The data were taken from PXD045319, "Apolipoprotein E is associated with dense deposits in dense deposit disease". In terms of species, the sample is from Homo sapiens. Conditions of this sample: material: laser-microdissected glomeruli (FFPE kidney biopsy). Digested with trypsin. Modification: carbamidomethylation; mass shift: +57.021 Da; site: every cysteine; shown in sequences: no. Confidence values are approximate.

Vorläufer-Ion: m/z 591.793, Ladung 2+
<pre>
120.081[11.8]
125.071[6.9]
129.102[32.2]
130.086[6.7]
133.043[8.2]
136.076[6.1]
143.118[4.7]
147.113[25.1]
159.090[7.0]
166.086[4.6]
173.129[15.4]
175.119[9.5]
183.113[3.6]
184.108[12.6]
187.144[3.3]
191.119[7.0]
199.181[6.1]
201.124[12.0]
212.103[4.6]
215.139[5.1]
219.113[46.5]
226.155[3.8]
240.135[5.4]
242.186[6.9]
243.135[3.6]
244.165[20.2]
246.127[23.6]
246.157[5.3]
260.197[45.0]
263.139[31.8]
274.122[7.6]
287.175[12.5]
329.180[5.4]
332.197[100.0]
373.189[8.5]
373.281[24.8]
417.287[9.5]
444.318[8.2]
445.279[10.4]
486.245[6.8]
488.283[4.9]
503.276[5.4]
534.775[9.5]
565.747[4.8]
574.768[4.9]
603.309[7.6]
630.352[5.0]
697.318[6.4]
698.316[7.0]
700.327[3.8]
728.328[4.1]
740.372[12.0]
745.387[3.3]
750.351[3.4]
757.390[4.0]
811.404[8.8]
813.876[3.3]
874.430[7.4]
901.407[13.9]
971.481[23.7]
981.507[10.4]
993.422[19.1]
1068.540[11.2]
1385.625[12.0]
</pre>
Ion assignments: 129.10 -> y1-18, 130.09 -> y1-17, 147.11 -> y1, 159.09 -> W immonium, 184.11 -> a2, 212.10 -> b2, 226.16 -> y2-18, 244.17 -> y2, 486.25 -> y8^2+, 534.78 -> y9^2+, 745.39 -> y6, 874.43 -> y7, 971.48 -> y8, 1068.54 -> y9
Best candidate: NPPEDSLWPK
Confidence in the match: firm
Not ruled out: none in contention
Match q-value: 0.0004
Protein: Exostosin-2 (EXT2, Q93063)
Precursor neutral mass: 1181.571 Da